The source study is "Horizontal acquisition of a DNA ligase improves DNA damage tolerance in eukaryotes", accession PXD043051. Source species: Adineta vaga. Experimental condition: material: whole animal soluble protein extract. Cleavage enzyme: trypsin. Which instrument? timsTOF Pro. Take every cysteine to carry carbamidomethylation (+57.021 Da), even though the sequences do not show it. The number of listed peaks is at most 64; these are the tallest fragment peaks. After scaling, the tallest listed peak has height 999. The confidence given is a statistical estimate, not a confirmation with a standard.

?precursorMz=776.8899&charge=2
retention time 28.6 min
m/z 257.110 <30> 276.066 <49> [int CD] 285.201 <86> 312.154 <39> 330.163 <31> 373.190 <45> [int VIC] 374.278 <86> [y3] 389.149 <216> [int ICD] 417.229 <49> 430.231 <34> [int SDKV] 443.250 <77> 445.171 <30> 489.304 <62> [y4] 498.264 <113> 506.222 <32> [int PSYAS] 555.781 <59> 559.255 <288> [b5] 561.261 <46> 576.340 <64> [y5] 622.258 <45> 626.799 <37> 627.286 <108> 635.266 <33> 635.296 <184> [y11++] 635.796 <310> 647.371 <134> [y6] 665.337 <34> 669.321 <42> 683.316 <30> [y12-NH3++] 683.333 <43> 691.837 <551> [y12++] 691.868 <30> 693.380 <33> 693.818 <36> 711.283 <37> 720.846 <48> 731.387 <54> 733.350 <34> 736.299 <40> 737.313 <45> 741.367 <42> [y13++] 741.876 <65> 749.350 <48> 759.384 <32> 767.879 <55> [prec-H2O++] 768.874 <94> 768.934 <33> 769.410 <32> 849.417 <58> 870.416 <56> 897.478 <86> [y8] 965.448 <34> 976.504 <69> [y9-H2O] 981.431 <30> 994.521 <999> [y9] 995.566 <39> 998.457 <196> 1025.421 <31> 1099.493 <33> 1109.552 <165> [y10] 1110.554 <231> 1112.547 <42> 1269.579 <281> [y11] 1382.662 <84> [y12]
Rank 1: AVICDPSYASDKVK
Confidence: very strong
Modifications: only the fixed ones | Elemental formula: C67H109N17O23S | Precursor mass error: +3.2 ppm | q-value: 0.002 | Neutral mass: 1551.765 Da | Residues the ladder does not order: S7-Y8, K12-K14